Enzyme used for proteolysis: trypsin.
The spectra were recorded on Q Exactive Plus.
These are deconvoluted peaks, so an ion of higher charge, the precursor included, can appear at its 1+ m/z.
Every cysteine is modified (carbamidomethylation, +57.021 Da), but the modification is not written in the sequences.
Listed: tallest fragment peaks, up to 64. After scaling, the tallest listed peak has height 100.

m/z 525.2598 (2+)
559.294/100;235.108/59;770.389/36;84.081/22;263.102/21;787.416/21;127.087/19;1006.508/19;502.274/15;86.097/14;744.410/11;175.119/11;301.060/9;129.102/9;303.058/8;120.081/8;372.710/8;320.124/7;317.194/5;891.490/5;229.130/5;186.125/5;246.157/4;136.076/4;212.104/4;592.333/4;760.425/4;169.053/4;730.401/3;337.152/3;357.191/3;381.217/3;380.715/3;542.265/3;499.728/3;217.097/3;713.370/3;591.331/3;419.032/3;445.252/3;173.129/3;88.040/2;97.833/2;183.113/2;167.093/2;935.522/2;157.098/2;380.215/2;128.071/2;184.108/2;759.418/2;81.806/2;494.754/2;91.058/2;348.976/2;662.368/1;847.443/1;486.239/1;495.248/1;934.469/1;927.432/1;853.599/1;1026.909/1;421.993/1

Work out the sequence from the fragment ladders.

Given a precursor m/z of 525.2598 and a charge of 2+, the neutral mass equals 1048.505 Da.

y series, C-terminal end first, starting from the mass of water plus a proton (19.018):
y1 175.119: +156.101 = R
y2 246.157: +71.038 = A
y3 317.194: +71.037 = A
y4 445.252: +128.058 = Q
y5 502.274: +57.022 = G
y6 559.294: +57.020 = G
y7 730.401: +171.107 = K(+43.01)
y8 787.416: +57.015 = G
Difference between MH+ and the last y ion: 262.10 = perhaps D + F, or M + M (order unknown)

b series, N-terminal residue first, counted from a proton (1.007):
b2 263.102: +262.095 = perhaps D + F, or M + M (order unknown)
b3 320.124: +57.022 = G

Combined: {262.095}GK(+43.01)GGQAAR. These steps give only the mass of each gap.

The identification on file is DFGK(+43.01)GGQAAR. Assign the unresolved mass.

DF weighs 262.095, for the gap of 262.095.
Peptide mass: 1048.505 Da (calculated).

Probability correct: 90%
Annotation:
- 88.040: a1
- 120.081: immonium F
- 175.119: y1
- 229.130: y2-17
- 235.108: a2
- 246.157: y2
- 263.102: b2
- 317.194: y3
- 320.124: b3
- 357.191: y7-17^2
- 445.252: y4
- 502.274: y5
- 542.265: y6-17
- 559.294: y6
- 713.370: y7-17
- 730.401: y7
- 770.389: y8-17
- 787.416: y8